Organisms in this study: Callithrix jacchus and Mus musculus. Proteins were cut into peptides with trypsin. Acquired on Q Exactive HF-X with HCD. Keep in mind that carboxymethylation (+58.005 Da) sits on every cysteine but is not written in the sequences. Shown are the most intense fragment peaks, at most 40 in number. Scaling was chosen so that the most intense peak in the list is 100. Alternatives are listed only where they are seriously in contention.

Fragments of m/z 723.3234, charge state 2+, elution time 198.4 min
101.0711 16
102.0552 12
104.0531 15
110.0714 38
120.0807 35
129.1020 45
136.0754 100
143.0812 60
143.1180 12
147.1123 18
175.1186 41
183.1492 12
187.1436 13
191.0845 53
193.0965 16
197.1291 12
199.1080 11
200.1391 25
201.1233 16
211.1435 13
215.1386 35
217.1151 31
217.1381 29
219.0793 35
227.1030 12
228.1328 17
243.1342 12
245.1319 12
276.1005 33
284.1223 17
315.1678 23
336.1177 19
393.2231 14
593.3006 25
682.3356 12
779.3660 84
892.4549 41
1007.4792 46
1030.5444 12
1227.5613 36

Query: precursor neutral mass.
Result 1444.632 Da; calc: (m/z − 1.00728) × 2.

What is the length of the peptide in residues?
Peptide length = 13 residues.

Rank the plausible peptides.
SMGYDLGEAEFAR
Conf.: very strong

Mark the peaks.
102.0552	Imm-E
104.0531	Imm-M
120.0807	Imm-F
136.0754	Imm-Y
175.1186	y1
191.0845	a2
219.0793	b2
276.1005	b3
336.1177	GYD internal
393.2231	y3
593.3006	y5
779.3660	y7
892.4549	y8
1007.4792	y9
1227.5613	y11

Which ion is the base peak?
For m/z 136.0754, the assignment is Imm-Y: the immonium ion of tyrosine.

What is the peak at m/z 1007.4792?
m/z 1007.4792 is identified as y9, representing the last 9 residues (DLGEAEFAR), charge 1+.